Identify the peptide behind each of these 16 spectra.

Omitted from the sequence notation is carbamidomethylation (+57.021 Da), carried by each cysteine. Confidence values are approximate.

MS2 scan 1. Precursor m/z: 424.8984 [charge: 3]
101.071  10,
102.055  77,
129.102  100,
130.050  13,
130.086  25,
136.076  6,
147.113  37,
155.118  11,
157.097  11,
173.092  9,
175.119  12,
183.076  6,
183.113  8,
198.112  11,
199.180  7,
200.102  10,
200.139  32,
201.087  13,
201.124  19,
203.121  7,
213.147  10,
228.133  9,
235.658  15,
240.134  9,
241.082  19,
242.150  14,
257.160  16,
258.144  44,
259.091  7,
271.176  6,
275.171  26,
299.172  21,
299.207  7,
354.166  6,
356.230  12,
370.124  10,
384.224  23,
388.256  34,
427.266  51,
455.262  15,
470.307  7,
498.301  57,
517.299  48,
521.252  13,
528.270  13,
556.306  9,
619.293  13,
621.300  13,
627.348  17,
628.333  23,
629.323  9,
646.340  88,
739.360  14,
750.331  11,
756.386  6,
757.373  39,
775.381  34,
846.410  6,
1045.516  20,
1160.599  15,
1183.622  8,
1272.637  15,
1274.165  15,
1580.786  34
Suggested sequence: AKVGAAEEELQK 0.99
Precursor mass error: +1.0 ppm | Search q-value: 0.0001
Fragment ions: immonium Q = 101.071; immonium E = 102.055; y1-H2O = 129.102; y1-NH3 = 130.086; y1 = 147.113; internal VG = 157.097; internal AE-CO = 173.092; internal AE-H2O = 183.076; b2-NH3 = 183.113; internal GAA = 200.102; b2 = 200.139; internal AE = 201.087; internal VGA = 228.133; internal EE-H2O = 241.082; internal LQ = 242.150; y2-H2O = 257.160; y2-NH3 = 258.144; internal EE = 259.091; y2 = 275.171; internal VGAA = 299.172; b3 = 299.207; b4 = 356.230; y3 = 388.256; b5 = 427.266; a6 = 470.307; b6 = 498.301; y4 = 517.299; y10-H2O^2 = 528.270; b7 = 627.348; y5-H2O = 628.333; y5-NH3 = 629.323; y5 = 646.340; b8-NH3 = 739.360; b8 = 756.386; y6-H2O = 757.373; y6 = 775.381; y7 = 846.410; y11-H2O = 1183.622

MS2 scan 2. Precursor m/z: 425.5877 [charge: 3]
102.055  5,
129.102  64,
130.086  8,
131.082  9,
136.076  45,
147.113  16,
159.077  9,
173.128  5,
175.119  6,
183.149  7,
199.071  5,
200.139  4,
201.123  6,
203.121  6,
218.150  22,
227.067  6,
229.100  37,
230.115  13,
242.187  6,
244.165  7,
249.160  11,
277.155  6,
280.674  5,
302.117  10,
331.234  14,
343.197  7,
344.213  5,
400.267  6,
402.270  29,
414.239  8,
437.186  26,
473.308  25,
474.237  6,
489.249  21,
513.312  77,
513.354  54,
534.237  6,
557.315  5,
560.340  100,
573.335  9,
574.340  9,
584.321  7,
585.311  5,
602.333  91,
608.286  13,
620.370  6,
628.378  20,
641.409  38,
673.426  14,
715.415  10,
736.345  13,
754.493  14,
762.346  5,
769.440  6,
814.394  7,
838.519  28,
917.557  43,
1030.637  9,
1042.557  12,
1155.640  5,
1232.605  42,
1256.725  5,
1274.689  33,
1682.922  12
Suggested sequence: SSWKLLTVNVK 0.90
Precursor mass error: +1.4 ppm | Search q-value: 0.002
Fragment ions: y1-H2O = 129.102; y1-NH3 = 130.086; y1 = 147.113; y5^2 = 280.674; y3-NH3 = 343.197; b4 = 489.249; y5 = 560.340; a5 = 574.340; b5-H2O = 584.321; b5-NH3 = 585.311; b5 = 602.333; y6 = 673.426; b6 = 715.415

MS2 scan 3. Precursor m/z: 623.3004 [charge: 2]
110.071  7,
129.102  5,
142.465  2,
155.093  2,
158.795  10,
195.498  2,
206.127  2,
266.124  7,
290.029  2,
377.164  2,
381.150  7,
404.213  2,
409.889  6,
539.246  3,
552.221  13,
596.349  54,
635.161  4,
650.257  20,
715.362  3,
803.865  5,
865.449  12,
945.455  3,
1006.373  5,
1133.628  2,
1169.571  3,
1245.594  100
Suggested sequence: HQDPGDPGPGIR 0.90
Precursor mass error: -2.8 ppm | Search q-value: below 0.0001
Fragment ions: immonium H = 110.071; b2 = 266.124; b3 = 381.150; y6 = 596.349; b6 = 650.257; y9 = 865.449; p = 1245.594

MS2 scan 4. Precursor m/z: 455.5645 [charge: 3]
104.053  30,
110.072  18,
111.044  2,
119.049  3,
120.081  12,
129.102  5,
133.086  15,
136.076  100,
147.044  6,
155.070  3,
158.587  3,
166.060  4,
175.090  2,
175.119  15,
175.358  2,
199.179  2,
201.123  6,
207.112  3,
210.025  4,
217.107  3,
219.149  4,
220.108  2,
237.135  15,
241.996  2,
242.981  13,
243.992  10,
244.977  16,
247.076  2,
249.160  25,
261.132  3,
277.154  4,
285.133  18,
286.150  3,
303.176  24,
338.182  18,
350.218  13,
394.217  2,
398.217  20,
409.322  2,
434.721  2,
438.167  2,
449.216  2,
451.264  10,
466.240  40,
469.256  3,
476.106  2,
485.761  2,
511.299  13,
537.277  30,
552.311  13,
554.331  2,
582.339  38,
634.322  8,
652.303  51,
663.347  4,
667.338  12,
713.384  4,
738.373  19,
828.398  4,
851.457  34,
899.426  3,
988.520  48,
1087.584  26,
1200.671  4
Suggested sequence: FHLIAMDAYQR 0.99
Precursor mass error: +0.7 ppm | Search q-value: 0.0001
Fragment ions: immonium M = 104.053; immonium H = 110.072; immonium F = 120.081; immonium Y = 136.076; y1 = 175.119; internal MD = 247.076; b2 = 285.133; y2-NH3 = 286.150; y2 = 303.176; b3 = 398.217; y3-NH3 = 449.216; y3 = 466.240; b4 = 511.299; y4 = 537.277; b5 = 582.339; y5 = 652.303; b6 = 713.384; b7 = 828.398

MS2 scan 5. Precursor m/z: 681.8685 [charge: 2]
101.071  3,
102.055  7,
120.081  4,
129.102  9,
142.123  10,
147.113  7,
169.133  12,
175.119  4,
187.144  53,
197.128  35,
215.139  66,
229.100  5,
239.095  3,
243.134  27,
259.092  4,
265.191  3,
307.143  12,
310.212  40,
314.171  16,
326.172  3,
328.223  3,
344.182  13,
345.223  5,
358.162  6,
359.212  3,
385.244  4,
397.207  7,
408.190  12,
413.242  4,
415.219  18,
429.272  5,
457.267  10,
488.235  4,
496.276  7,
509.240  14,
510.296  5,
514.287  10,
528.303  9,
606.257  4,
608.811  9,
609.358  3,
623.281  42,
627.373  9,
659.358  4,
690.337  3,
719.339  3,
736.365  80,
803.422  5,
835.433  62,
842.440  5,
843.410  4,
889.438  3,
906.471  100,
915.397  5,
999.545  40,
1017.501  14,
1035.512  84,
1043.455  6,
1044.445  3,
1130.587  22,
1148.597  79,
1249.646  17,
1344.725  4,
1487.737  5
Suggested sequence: ITLEAVLNTTCK 0.99
Precursor mass error: -0.0 ppm | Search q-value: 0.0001
Fragment ions: immonium E = 102.055; y1-H2O = 129.102; y1 = 147.113; a2 = 187.144; b2-H2O = 197.128; b2 = 215.139; internal LE = 243.134; y2 = 307.143; b3-H2O = 310.212; internal LEA = 314.171; internal TLE-H2O = 326.172; b3 = 328.223; internal TLE = 344.182; y3 = 408.190; internal LEAV = 413.242; internal TLEA = 415.219; a4 = 429.272; b4 = 457.267; y4 = 509.240; b5-H2O = 510.296; b5 = 528.303; y5-NH3 = 606.257; b6-H2O = 609.358; y5 = 623.281; b6 = 627.373; y6-NH3 = 719.339; y6 = 736.365; y7 = 835.433; y8-NH3 = 889.438; y8 = 906.471; y9-H2O = 1017.501; y9 = 1035.512; y10-H2O = 1130.587; y10 = 1148.597; y11 = 1249.646

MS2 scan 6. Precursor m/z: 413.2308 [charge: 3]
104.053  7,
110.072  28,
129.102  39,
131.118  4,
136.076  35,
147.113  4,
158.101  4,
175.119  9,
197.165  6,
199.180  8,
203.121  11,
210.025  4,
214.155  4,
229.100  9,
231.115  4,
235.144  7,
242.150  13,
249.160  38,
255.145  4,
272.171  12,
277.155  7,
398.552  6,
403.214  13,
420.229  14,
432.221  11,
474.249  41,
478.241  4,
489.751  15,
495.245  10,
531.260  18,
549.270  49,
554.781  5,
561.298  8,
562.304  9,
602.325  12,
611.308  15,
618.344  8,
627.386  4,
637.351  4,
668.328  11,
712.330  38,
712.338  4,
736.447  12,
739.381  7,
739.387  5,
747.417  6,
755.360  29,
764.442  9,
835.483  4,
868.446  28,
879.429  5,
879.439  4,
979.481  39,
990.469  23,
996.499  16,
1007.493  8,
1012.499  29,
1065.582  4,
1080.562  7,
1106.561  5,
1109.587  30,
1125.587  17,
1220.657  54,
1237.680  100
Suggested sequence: KLQLSGHAMPR 0.99
Precursor mass error: -4.5 ppm | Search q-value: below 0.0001
Fragment ions: immonium M = 104.053; immonium H = 110.072; y1 = 175.119; y2-NH3 = 255.145; y2 = 272.171; y3 = 403.214; y4 = 474.249; y9-H2O^2 = 489.751; y5 = 611.308; b6 = 627.386; y6 = 668.328; a7 = 736.447; b7-NH3 = 747.417; y7 = 755.360; b7 = 764.442; b8 = 835.483; y8 = 868.446; y9-NH3 = 979.481; y9 = 996.499; y10 = 1109.587; p = 1237.680

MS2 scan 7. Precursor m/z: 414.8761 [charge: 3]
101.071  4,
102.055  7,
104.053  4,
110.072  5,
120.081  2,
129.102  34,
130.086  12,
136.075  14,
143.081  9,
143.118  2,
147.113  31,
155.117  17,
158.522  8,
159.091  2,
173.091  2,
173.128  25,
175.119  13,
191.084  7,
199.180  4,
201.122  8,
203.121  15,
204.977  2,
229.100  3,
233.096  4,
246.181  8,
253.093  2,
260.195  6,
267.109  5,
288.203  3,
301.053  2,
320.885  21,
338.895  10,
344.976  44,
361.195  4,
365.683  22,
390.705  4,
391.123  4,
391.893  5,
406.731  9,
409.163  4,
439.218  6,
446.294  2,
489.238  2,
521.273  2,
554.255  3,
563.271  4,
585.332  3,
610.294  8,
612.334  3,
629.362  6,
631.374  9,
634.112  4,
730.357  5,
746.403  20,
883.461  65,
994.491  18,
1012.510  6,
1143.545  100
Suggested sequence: VMEHDGQSLVK 0.99
Precursor mass error: -0.8 ppm | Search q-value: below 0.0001
Fragment ions: immonium Q = 101.071; immonium E = 102.055; immonium M = 104.053; immonium H = 110.072; y1-H2O = 129.102; y1-NH3 = 130.086; y1 = 147.113; internal SL-CO = 173.128; internal SL = 201.122; a2 = 203.121; y2 = 246.181; internal HD = 253.093; internal EH = 267.109; y4 = 446.294; y10-H2O^2 = 563.271; y6 = 631.374; y7 = 746.403; y8 = 883.461; y9-H2O = 994.491; y9 = 1012.510; y10 = 1143.545

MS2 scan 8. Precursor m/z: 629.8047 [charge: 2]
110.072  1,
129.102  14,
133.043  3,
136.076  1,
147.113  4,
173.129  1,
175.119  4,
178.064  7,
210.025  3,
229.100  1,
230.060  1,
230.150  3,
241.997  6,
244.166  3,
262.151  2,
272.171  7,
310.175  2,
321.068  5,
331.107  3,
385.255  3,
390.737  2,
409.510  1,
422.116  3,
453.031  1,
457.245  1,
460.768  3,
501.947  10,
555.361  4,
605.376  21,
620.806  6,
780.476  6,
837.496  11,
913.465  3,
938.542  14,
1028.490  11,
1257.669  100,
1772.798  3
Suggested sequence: CCTGPQGLLPR 0.99
Precursor mass error: -0.8 ppm | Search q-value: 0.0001
Fragment ions: a1 = 133.043; y1 = 175.119; y2 = 272.171; b2 = 321.068; y3 = 385.255; y7^2 = 390.737; b3 = 422.116; y9-H2O^2 = 460.768; y5 = 555.361; y7 = 780.476; y8 = 837.496; y9 = 938.542

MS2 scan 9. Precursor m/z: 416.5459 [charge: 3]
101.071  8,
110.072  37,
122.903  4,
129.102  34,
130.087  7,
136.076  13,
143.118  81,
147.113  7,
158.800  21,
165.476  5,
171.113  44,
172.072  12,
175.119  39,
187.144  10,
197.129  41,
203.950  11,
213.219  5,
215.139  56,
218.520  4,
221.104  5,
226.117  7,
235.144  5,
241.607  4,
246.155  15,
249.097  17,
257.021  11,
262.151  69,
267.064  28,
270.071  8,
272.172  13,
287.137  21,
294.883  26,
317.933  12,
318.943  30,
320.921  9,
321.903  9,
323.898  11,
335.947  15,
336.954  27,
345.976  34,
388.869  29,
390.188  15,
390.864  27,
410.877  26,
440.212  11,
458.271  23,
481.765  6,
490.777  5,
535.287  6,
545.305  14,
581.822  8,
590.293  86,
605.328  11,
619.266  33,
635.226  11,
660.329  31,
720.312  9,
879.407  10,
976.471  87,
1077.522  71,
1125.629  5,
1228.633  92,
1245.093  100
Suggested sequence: AVTPSSEAKDSR 0.90
Precursor mass error: +0.4 ppm | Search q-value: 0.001
Fragment ions: a2 = 143.118; b2 = 171.113; y1 = 175.119; y2 = 262.151; y8^2 = 440.212; y9 = 976.471; y10 = 1077.522

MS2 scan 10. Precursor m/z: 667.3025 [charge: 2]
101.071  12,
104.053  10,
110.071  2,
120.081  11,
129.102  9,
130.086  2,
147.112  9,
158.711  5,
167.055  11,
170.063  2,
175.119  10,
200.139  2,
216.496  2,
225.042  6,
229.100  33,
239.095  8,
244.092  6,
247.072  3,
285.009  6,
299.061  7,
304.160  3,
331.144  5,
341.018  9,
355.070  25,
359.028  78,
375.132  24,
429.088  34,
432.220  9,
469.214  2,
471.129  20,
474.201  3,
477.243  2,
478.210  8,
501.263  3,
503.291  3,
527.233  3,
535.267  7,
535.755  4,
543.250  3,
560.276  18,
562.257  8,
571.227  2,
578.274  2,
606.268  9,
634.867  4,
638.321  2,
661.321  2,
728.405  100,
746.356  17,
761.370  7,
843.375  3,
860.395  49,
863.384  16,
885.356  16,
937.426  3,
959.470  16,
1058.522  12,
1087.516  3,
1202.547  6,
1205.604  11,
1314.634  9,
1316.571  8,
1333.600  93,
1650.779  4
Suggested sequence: MDQVNWQQER 0.99
Precursor mass error: +1.8 ppm | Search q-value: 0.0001
Fragment ions: immonium Q = 101.071; immonium M = 104.053; y1 = 175.119; b2 = 247.072; y2 = 304.160; b3 = 375.132; y3 = 432.220; b4 = 474.201; y8-H2O^2 = 535.267; y8-NH3^2 = 535.755; y4-NH3 = 543.250; y4 = 560.276; y5 = 746.356; y6-NH3 = 843.375; y6 = 860.395; b7-NH3 = 885.356; y7 = 959.470; y8 = 1087.516; y9 = 1202.547

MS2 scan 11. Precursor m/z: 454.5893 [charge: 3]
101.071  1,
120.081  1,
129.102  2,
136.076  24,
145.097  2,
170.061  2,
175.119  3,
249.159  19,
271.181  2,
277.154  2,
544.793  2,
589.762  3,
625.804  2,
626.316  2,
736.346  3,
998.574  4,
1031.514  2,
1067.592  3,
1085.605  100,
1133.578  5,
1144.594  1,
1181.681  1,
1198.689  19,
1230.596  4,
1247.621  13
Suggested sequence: YISSQIERPIR 0.99
Precursor mass error: -0.2 ppm | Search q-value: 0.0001
Fragment ions: immonium Q = 101.071; immonium Y = 136.076; y1 = 175.119; a2 = 249.159; y4^2 = 271.181; b2 = 277.154; y8 = 998.574; y9-H2O = 1067.592; y9 = 1085.605; y10 = 1198.689

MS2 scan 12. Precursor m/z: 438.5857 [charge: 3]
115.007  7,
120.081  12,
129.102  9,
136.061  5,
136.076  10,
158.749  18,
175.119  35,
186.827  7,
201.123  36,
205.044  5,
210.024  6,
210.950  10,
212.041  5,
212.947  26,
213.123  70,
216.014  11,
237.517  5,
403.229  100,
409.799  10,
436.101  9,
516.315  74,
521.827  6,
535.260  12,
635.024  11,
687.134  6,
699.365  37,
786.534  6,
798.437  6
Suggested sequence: DLKLDNVLLDR 0.90
Precursor mass error: +0.2 ppm | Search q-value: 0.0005
Fragment ions: y1 = 175.119; a2 = 201.123; y3 = 403.229; y4 = 516.315; b6 = 699.365; b7 = 798.437

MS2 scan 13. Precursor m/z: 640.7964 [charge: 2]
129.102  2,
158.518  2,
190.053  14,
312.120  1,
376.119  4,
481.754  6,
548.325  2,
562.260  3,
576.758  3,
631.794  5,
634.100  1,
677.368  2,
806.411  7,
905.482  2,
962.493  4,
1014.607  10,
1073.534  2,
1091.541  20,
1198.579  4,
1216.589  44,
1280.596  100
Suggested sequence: [+42.0106]-M[+15.9949]ERMNWLSR 0.90
Precursor mass error: -1.5 ppm | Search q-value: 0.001
Fragment ions: b1 = 190.053; y7^2 = 481.754; p-H2O^2 = 631.794; y7 = 962.493; y8-H2O = 1073.534; y8 = 1091.541; p = 1280.596

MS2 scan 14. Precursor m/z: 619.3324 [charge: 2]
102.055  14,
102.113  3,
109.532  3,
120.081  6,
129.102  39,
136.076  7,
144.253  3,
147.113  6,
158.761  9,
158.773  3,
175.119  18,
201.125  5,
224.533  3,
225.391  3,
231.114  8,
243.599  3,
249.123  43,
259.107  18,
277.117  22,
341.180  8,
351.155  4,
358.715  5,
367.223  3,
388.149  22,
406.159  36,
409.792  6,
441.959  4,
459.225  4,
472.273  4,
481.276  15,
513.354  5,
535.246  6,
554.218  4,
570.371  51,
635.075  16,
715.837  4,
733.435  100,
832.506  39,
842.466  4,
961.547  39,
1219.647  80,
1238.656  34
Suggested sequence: EFEVYGPIKR 0.99
Precursor mass error: -0.0 ppm | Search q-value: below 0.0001
Fragment ions: a1 = 102.055; immonium F = 120.081; immonium Y = 136.076; y1 = 175.119; a2 = 249.123; b2-H2O = 259.107; b2 = 277.117; y6^2 = 367.223; b3-H2O = 388.149; b3 = 406.159; y8-H2O^2 = 472.273; y8^2 = 481.276; y4 = 513.354; y5 = 570.371; y6 = 733.435; y7 = 832.506; y8 = 961.547

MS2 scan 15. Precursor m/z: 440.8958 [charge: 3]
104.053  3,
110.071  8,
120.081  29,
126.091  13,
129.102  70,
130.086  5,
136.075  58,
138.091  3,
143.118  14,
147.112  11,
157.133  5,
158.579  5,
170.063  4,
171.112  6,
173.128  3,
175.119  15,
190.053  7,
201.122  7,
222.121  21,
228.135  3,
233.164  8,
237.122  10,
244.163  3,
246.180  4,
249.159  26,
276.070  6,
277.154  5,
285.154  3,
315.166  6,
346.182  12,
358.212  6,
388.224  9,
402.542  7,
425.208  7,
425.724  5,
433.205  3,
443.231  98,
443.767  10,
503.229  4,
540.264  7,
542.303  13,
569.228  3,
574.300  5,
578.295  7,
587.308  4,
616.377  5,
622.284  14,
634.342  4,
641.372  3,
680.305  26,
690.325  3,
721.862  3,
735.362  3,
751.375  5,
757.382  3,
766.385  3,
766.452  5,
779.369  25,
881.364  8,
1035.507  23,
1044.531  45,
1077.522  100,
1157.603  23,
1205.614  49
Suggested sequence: YLCDKVVPGNR 0.99
Precursor mass error: -0.0 ppm | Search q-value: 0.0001
Fragment ions: immonium Y = 136.075; y1 = 175.119; y4^2 = 222.121; a2 = 249.159; b2 = 277.154; y3 = 346.182; y4 = 443.231; internal CDKV = 503.229; y5 = 542.303; y6 = 641.372; b5 = 680.305; a6 = 751.375; b6 = 779.369; y9 = 1044.531; y10 = 1157.603

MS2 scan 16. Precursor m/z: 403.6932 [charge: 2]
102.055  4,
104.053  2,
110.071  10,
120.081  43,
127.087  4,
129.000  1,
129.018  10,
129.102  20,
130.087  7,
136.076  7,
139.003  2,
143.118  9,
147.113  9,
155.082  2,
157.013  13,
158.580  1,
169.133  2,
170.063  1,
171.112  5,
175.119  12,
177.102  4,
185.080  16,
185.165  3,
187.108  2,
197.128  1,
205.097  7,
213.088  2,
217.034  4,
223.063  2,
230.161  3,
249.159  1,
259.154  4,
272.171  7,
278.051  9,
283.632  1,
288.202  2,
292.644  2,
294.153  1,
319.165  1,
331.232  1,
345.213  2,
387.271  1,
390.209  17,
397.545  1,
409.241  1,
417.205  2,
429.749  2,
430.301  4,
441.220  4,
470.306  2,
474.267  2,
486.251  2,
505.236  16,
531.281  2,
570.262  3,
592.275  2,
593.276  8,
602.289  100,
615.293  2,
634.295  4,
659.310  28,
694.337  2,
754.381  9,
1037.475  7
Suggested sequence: FGPDGTGR 0.99
Precursor mass error: -0.0 ppm | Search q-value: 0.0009
Fragment ions: immonium F = 120.081; internal GP-CO = 127.087; internal GP = 155.082; y1 = 175.119; a2 = 177.102; b2 = 205.097; internal PD = 213.088; y6-H2O^2 = 292.644; y4 = 390.209; y5 = 505.236; y6 = 602.289; y7 = 659.310

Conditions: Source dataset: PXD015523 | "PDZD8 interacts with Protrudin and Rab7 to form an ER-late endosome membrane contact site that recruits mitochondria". In terms of species, the sample is from Homo sapiens. The study identifies interaction partners of the ER protein PDZD8 and of Protrudin (ZFYVE27) to characterise an ER–late endosome membrane contact site. Endogenous proteins were immunoprecipitated from crosslinked HCT116 cells with anti-PDZD8 or anti-Protrudin antibodies, or without antibody as control, in three biological replicates each, and analysed by label-free mass spectrometry. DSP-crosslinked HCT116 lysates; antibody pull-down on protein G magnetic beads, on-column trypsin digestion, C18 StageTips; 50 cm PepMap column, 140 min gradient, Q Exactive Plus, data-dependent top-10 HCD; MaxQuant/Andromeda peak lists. The proteins were cleaved with trypsin. The measurements were made on Q Exactive Plus. Where isotope peaks gave a fragment's charge, it was converted to its singly charged m/z.